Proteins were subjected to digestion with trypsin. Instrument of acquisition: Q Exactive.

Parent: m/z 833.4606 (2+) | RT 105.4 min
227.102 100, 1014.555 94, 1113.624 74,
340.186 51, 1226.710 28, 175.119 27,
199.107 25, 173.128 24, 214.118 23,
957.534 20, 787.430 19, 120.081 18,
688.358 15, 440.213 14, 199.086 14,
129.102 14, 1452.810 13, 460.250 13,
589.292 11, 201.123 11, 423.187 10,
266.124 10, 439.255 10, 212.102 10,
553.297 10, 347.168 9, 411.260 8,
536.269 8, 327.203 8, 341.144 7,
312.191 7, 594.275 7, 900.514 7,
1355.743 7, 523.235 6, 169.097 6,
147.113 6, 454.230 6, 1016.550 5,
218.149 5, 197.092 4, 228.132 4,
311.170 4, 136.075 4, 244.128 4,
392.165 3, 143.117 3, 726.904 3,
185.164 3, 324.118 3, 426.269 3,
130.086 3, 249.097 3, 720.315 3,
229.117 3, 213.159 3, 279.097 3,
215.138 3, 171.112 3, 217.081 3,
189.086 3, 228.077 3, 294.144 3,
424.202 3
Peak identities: y1 at 175.119, y3 at 347.168, y4 at 460.250, y5 at 589.292, y6 at 688.358, y7 at 787.430, y8 at 900.514, y9 at 957.534, y10 at 1014.555, y11 at 1113.624, y12 at 1226.710, y13 at 1355.743, y14 at 1452.810, y14++ at 726.904, b2 at 214.118, b3 at 311.170, b4 at 440.213, b5 at 553.297, b2-NH3 at 197.092, b3-NH3 at 294.144, b4-NH3 at 423.187, b5-NH3 at 536.269, int GL-CO at 143.117, int GL at 171.112, int IV-CO at 185.164, int PE-CO at 199.107, int VE-CO at 201.123, int NP at 212.102, int IV at 213.159, int PE at 227.102, int GGL at 228.132, int VE at 229.117, int IVGG at 327.203, int PEI at 340.186, int NPE at 341.144, int PEIV at 439.255, int NPEI at 454.230
Top candidate: VNPEIVGGLVVEIGDR - secure
Theoretical neutral mass: 1664.9097 Da
Intensity explained: 79%
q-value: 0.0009
Precursor neutral mass: 1664.907 Da
Order taken from the database: V1-N2, G14-D15